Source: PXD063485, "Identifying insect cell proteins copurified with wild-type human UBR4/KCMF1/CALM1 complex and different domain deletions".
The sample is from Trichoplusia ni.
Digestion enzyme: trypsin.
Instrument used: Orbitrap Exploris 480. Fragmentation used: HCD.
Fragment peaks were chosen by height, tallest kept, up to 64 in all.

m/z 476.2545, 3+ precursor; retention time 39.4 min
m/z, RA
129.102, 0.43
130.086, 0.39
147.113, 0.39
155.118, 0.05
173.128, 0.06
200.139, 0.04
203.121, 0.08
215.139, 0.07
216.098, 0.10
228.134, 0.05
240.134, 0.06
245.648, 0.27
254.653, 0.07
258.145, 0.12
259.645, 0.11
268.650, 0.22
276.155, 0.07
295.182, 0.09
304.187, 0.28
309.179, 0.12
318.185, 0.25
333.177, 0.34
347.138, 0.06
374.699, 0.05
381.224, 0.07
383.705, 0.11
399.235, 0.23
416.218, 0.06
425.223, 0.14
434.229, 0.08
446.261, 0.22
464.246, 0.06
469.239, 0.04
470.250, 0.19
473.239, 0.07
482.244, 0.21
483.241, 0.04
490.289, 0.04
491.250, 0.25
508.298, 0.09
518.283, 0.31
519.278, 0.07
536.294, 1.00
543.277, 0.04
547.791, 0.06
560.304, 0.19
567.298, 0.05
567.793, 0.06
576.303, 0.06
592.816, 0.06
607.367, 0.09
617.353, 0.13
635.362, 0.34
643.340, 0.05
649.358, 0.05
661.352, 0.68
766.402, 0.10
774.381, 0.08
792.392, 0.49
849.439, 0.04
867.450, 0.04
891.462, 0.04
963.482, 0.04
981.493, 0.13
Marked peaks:
mz,ion
147.113,y1 +K
276.155,y2 +E
333.177,y3 +G
446.261,y4 +L
560.304,y5 +N
661.352,y6 +T
792.392,y7 +M
891.462,y8 +V
592.816,y10²⁺ +RH
649.358,y11²⁺ +L
399.235,b3 +ELR
536.294,b4 +H
268.650,b4²⁺
635.362,b5 +V
318.185,b5²⁺
766.402,b6 +M
383.705,b6²⁺
867.450,b7 +T
434.229,b7²⁺
981.493,b8 +N
491.250,b8²⁺
547.791,b9²⁺ +L
576.303,b10²⁺ +G
129.102,y1-H2O
130.086,y1-NH3
258.145,y2-H2O
543.277,y5-NH3
643.340,y6-H2O
774.381,y7-H2O
381.224,b3-H2O
518.283,b4-H2O
259.645,b4-H2O²⁺
617.353,b5-H2O
309.179,b5-H2O²⁺
374.699,b6-H2O²⁺
849.439,b7-H2O
425.223,b7-H2O²⁺
963.482,b8-H2O
482.244,b8-H2O²⁺
567.298,b10-H2O²⁺
567.793,b10-NH3²⁺
215.139,a2
508.298,a4
607.367,a5
470.250,prec-H2O³⁺
200.139,int NL-CO
216.098,int TN
228.134,int NL
347.138,int MTN
What it could be:
  ELRHVMTNLGEK (99%)
Modified residues: none; Mass error: +1.3 ppm; Share of listed intensity explained: 87%; Cleavages seen: 11 of 11; Protein match: Calmodulin isoform X1 (LOC113505800, A0A7E5WVW2); Position in protein: 109-120; Protein's organism: Trichoplusia ni; Precursor neutral mass: 1425.742 Da; Specificity: one end was not made by the enzyme; Order not shown by the fragments: none